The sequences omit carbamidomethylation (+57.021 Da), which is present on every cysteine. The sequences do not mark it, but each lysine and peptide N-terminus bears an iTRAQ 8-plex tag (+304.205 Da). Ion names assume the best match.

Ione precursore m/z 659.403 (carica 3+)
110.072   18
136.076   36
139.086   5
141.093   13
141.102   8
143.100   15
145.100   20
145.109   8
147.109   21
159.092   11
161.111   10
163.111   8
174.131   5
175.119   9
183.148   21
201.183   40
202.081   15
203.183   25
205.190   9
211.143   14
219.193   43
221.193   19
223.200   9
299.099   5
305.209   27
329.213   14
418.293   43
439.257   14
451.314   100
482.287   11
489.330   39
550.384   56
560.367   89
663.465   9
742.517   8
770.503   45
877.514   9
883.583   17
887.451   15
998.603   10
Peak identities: 451.31 (y1+ +K), 550.38 (y2+ +V), 663.47 (y3+ +L), 418.29 (b1+ +I), 489.33 (b2+ +A), 560.37 (b3+ +A), 770.50 (b5+ +PL), 883.58 (b6+ +I), 998.60 (b7+ +D), 183.15 (int. PL-CO), 202.08 (int. NS), 211.14 (int. PL), 305.21 (whole tag)
Candidate: IAAPLIDNSNLVK
How sure: 99%
Also possible: none in contention
Modified residues: only the fixed ones | Share of listed intensity explained: 54% | Bond coverage: 9 of 12 | Order not shown by the fragments: P4-L5, N8-N10

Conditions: Sample species: Prorocentrum donghaiense. The study asks how temperature changes the proteome of the marine dinoflagellate Prorocentrum donghaiense. Cultures were acclimated semi-continuously at 19, 22, 25 and 28 °C, and two biological replicates per temperature were combined in one iTRAQ 8-plex set that was fractionated before LC-MS/MS. Sample conditions: material: cells; medium: K medium in filtered seawater (30 psu); itraq mix: 19, 22, 25 and 28 °C, two biological replicates each. Digestion protease: trypsin. Acquisition: HCD on Q Exactive.